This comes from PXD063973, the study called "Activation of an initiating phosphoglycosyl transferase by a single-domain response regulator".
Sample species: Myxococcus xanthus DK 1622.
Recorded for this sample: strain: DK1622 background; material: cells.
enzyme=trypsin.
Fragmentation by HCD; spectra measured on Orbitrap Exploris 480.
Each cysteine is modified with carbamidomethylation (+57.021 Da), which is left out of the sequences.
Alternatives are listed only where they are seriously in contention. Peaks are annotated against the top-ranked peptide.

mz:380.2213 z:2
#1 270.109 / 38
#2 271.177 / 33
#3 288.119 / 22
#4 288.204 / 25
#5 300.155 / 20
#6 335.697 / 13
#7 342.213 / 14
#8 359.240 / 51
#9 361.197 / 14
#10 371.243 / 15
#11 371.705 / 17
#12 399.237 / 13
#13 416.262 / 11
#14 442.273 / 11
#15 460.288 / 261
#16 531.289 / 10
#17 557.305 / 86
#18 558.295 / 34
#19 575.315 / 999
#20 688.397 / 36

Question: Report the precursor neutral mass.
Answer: 758.428 Da. Working: subtract the proton mass 1.00728 from the m/z, then multiply by 2.

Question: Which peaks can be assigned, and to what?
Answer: 288.204 is y(2)+, 359.240 is y(3)+, 460.288 is y(4)+, 575.315 is y(5)+, 688.397 is y(6)+, 300.155 is b(3)+, 271.177 is y(2)-NH3+, 342.213 is y(3)-NH3+, 442.273 is y(4)-H2O+, 557.305 is y(5)-H2O+, 335.697 is y(6)-H2O++, 371.705 is precursor-NH3++, 270.109 is int. DTA-H2O, 288.119 is int. DTA

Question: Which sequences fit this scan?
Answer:
- AIDTALR (prob. 0.98)

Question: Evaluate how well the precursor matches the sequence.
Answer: m/z (calc) = 380.2216; error = -0.8 ppm.

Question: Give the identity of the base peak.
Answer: m/z 575.315: y(5)+, the last 5 residues (DTALR), charge 1+.

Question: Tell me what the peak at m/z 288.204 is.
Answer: Peak at m/z 288.204, assigned y(2)+: the last 2 residues (LR), charge 1+.